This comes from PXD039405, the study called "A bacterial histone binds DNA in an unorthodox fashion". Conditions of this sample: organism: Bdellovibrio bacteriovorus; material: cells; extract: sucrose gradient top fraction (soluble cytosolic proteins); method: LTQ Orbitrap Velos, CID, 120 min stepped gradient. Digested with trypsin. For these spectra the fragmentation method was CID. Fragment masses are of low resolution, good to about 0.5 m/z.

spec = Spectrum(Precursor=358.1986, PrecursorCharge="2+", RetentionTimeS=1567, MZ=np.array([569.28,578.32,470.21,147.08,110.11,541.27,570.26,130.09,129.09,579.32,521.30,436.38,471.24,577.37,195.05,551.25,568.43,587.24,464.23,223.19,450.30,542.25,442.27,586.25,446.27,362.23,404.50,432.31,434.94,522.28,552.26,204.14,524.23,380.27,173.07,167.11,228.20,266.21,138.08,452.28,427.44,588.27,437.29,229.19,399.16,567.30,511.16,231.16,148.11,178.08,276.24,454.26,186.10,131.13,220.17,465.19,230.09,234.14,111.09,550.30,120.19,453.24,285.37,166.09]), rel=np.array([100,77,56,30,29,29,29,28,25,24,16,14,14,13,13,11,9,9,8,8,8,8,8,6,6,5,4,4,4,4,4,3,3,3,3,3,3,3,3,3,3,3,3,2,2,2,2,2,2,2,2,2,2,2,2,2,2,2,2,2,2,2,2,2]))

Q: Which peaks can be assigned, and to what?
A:
* 147.08 = y1
* 450.30 = y4
* 521.30 = y5
* 578.32 = y6
* 195.05 = b2
* 266.21 = b3
* 470.21 = b5
* 569.28 = b6
* 129.09 = y1-18
* 130.09 = y1-17
* 228.20 = y2-18
* 452.28 = b5-18
* 551.25 = b6-18
* 167.11 = a2
* 541.27 = a6
* 471.24 = b5+i
* 522.28 = y5+i
* 552.26 = b6-18+i
* 570.26 = b6+i
* 579.32 = y6+i

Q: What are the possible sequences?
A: HGAGFVK
Conf.: confident, 99%

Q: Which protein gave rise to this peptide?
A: PilZ domain-containing protein (B9G79_14670, A0A1Z3NB76, Bdellovibrio bacteriovorus), residues 128 to 134.

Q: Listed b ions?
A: b2, b3, b5 and b6.

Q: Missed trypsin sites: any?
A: Missed sites: 0.

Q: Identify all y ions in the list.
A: y1, y4, y5 and y6.